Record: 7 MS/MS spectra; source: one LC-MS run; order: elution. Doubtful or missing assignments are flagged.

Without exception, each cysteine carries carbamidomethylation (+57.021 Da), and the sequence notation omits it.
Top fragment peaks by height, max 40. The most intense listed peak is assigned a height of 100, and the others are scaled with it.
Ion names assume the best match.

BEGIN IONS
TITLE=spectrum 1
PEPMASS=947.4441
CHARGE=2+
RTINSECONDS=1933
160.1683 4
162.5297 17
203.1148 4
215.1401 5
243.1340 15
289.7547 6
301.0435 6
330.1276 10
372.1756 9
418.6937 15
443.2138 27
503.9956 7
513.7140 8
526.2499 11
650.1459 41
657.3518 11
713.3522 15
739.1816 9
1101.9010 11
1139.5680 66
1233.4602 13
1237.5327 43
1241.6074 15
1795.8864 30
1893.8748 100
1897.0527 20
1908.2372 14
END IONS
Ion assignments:
a2: 215.1401
b2: 243.1340
EEA internal: 330.1276
b3: 372.1756
b4: 443.2138
b6: 657.3518
y11-H3PO4: 1139.5680
y11: 1237.5327
b12: 1241.6074
precursor: 1893.8748
Suggested sequence: IEEALTPESSPSKS(+79.97)PNK
Chance of being right: 0.50
Runners-up: IEEALTPESSPS(+79.97)KSPNK (0.15); IEEALTPESS(+79.97)PSKSPNK (0.10); IEEALTPES(+79.97)SPSKSPNK (0.10)

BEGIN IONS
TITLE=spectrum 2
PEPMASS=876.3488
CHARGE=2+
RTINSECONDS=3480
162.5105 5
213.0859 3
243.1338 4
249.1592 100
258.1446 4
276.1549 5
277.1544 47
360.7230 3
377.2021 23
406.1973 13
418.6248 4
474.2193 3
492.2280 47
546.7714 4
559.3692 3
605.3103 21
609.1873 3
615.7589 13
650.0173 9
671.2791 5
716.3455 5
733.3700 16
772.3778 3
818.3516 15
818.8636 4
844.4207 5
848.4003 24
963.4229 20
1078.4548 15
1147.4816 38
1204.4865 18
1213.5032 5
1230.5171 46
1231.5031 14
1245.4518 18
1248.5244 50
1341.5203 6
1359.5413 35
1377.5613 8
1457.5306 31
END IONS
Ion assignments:
LE internal: 243.1338
a2: 249.1592
y2-H2O: 258.1446
y2: 276.1549
b2: 277.1544
y3: 377.2021
b3: 406.1973
y4-H2O: 474.2193
y4: 492.2280
y5: 605.3103
y6-NH3: 716.3455
y6: 733.3700
y7: 848.4003
y8: 963.4229
y9: 1078.4548
y10-H3PO4: 1147.4816
y10: 1245.4518
y11-H3PO4: 1248.5244
y12-H3PO4: 1377.5613
y12-H2O: 1457.5306
Suggested sequence: YLETS(+79.97)DDDQIDTEK
Chance of being right: 0.99
Runners-up: none in contention
PTMs: phosphorylation on S5
Formula: C69H107N16O35P
Error: +0.5 ppm
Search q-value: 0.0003

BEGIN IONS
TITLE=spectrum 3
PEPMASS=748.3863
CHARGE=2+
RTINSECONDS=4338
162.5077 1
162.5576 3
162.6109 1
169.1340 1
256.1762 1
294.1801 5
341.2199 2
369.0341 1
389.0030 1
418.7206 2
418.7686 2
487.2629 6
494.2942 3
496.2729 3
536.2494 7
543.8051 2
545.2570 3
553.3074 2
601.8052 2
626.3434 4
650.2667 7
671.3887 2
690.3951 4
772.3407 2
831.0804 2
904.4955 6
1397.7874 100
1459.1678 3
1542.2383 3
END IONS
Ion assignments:
b2: 256.1762
y2: 294.1801
y4: 494.2942
b9-H3PO4^2+: 496.2729
b9-H2O^2+: 536.2494
b9^2+: 545.2570
b5-H3PO4: 553.3074
b10^2+: 601.8052
b11-H3PO4^2+: 626.3434
b8-H3PO4: 904.4955
Suggested sequence: RVS(+79.97)VELTHSLFK
Chance of being right: 0.90
Runners-up: RVSVELT(+79.97)HSLFK (0.10)
PTMs: phosphorylation on S3
Formula: C64H107N18O21P
Error: -1.0 ppm
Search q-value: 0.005

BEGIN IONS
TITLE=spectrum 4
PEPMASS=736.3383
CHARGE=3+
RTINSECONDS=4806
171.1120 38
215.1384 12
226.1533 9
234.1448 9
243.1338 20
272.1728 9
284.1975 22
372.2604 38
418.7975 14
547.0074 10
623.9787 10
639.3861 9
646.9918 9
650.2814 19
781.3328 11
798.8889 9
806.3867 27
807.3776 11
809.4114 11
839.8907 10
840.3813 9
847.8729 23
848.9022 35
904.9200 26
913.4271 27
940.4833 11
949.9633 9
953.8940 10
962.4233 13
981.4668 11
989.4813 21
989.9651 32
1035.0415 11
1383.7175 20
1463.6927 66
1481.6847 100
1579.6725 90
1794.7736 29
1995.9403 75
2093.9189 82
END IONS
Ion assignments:
b2: 171.1120
LE-CO internal: 215.1384
PK internal: 226.1533
LE internal: 243.1338
b3: 284.1975
y3: 372.2604
y6-H3PO4: 639.3861
y13-H2O^2+: 781.3328
y7-H3PO4: 806.3867
y15-H3PO4^2+: 848.9022
y16-H3PO4^2+: 913.4271
y16-NH3^2+: 953.8940
y16^2+: 962.4233
y13-H3PO4: 1481.6847
y13: 1579.6725
y15: 1794.7736
y18-H3PO4: 1995.9403
y18: 2093.9189
Suggested sequence: LGLETNPFTDSKS(+79.97)PTS(+79.97)PKK
Chance of being right: 0.80
Runners-up: LGLETNPFTDSKS(+79.97)PT(+79.97)SPKK (0.05)

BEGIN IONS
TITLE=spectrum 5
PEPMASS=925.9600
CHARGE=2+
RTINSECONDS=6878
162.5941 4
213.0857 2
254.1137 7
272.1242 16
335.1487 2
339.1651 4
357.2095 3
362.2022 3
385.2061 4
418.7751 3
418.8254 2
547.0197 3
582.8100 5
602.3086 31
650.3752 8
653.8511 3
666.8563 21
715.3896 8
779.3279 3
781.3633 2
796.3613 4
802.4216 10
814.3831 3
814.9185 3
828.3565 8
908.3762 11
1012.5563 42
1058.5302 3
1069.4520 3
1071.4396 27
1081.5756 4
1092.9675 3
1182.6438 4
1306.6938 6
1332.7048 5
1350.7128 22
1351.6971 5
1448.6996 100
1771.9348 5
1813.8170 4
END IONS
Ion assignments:
b5: 602.3086
b6: 715.3896
b9: 1012.5563
b13-H3PO4: 1350.7128
b13: 1448.6996
Suggested sequence: IM(+15.99)PPFIPTVT(+79.97)GPTDLR
Chance of being right: 0.15
Runners-up: IM(+15.99)PPFIPTVTGPT(+79.97)DLR (0.15); IM(+15.99)PPFIPT(+79.97)VTGPTDLR (0.05)

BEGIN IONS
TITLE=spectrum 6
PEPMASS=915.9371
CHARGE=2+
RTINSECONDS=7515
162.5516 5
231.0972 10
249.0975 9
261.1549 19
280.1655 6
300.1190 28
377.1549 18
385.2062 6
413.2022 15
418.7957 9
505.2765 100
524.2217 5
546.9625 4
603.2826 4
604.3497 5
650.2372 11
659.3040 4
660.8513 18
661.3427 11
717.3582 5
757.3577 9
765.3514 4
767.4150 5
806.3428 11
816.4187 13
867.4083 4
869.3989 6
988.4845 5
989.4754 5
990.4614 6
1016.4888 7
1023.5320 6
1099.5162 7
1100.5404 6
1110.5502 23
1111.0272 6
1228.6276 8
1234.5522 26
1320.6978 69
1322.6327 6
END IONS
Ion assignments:
b2: 231.0972
y3: 261.1549
b3-H3PO4: 300.1190
b4-H3PO4: 413.2022
y5: 505.2765
y6: 604.3497
y12^2+: 660.8513
PLSQQY internal: 717.3582
y7: 767.4150
y15-H3PO4^2+: 816.4187
y9: 1023.5320
y10: 1110.5502
b11-H3PO4: 1228.6276
y12: 1320.6978
Suggested sequence: TES(+79.97)LPLSQQYVPFGGK
Chance of being right: 0.95
Runners-up: none in contention
PTMs: phosphorylation on S3
Formula: C80H124N19O28P
Error: -0.2 ppm
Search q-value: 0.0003

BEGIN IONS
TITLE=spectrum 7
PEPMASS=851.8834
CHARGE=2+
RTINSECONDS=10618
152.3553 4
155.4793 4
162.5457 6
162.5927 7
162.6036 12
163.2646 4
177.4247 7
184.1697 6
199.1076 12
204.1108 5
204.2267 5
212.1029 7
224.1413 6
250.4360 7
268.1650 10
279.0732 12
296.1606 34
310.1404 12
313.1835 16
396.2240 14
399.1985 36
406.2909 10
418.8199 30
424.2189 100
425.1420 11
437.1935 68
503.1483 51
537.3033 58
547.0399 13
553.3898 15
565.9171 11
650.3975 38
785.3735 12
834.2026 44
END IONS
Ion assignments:
y2-H3PO4: 199.1076
a3: 268.1650
y2-H2O: 279.0732
b3: 296.1606
a4: 396.2240
b4: 424.2189
y3: 425.1420
b5: 537.3033
Suggested sequence: (-17.03)-QLAQLETEDGPLQT(+79.97)P
Chance of being right: 0.85
Runners-up: none in contention
PTMs: cyclisation to pyroglutamate on the N-terminus and phosphorylation on T14
Formula: C70H112N17O30P
Error: +1.4 ppm
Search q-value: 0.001

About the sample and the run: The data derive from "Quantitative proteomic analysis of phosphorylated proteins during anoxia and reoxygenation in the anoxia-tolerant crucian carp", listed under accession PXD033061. Sample source (organism): Carassius carassius. Sample details: material: brain; extract: phosphopeptides (TiO2 enrichment). Protease: trypsin. These spectra were measured on Q Exactive.